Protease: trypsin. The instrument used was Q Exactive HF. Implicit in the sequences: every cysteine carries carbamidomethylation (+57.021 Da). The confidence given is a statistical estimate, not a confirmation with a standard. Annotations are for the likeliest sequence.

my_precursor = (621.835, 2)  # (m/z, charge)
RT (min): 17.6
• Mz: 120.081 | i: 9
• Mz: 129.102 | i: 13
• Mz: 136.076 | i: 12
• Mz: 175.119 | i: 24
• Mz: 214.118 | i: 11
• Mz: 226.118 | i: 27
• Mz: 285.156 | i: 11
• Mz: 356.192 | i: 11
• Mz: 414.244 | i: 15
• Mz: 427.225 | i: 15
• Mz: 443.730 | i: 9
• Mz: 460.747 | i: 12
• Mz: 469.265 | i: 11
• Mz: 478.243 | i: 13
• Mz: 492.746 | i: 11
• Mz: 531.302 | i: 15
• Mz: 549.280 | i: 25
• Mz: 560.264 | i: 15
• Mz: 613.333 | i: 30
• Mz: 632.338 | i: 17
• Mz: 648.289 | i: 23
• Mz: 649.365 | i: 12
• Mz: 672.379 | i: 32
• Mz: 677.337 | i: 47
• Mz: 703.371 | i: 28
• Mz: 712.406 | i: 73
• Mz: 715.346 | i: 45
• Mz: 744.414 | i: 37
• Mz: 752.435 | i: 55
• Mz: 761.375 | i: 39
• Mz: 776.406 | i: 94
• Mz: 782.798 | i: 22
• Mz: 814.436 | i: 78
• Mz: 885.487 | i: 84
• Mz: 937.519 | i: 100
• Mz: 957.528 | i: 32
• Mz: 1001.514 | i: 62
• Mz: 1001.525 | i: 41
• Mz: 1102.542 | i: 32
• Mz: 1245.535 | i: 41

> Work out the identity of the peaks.
- 175.119: y1+ +R
- 478.243: y4+ +GVM(ox)
- 549.280: y5+ +A
- 677.337: y6+ +Q
- 776.406: y7+ +V
- 1001.525: y9+ +PQ
- 414.244: y4-CH4SO+
- 712.406: y7-CH4SO+
- 937.519: y9-CH4SO+
- 492.746: y9-NH3++

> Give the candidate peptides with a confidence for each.
AGLPQVQAGVM(ox)R (prob. 99%)
Apparently also in the isolation window: AAAAAAAAAAGGLAGR/2 at m/z 620.84, with b3+ 214.118, b4+ 285.156, b5+ 356.192, b6+ 427.225, y8+ 672.379, y11+ 885.487